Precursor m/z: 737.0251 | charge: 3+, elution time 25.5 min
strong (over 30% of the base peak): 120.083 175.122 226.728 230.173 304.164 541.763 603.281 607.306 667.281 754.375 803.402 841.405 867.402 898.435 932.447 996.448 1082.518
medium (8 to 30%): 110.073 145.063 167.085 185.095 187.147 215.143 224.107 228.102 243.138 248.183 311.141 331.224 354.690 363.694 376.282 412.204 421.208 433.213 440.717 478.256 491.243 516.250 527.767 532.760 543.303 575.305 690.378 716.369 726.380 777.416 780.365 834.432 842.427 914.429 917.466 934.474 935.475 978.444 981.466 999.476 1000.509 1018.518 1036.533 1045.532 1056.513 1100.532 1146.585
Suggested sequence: [TMT6plex]-TM[Oxidation]EFSGTTIESLSM[Oxidation]EER
Certainty: 99%
Other possibilities: none found
PTMs: a TMT 6/10/11-plex tag on the N-terminus, oxidation on M2 and oxidation on M14
Mass error: +18.3 ppm
Matched intensity: 73%
Bonds covered: 15 of 16
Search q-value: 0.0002
Precursor neutral mass: 2208.053 Da
Labelled peaks: 175.122 y1, 304.164 y2, 433.213 y3, 667.281 y5, 780.365 y6, 867.402 y7, 996.448 y8, 331.224 b1, 478.256 b2, 607.306 b3, 754.375 b4, 841.405 b5, 898.435 b6, 999.476 b7, 1100.532 b8, 516.250 y4-CH4SO, 603.281 y5-CH4SO, 716.369 y6-CH4SO, 803.402 y7-CH4SO, 932.447 y8-CH4SO, 978.444 y8-H2O, 1045.532 y9-CH4SO, 1146.585 y10-CH4SO, 543.303 b3-CH4SO, 690.378 b4-CH4SO, 777.416 b5-CH4SO, 834.432 b6-CH4SO, 935.475 b7-CH4SO, 981.466 b7-H2O, 1036.533 b8-CH4SO, 1082.518 b8-H2O, 726.380 a4, 145.063 SG internal, 187.147 TI-CO internal, 215.143 TI internal, 243.138 IE internal, 120.083 immonium F, 230.173 whole tag

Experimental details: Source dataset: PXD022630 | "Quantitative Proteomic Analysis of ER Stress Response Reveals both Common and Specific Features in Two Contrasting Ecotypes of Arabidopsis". Biological source: Arabidopsis thaliana. Conditions of this sample: material: whole seedlings. The protease used was trypsin. Fragmentation by HCD; spectra measured on Q Exactive.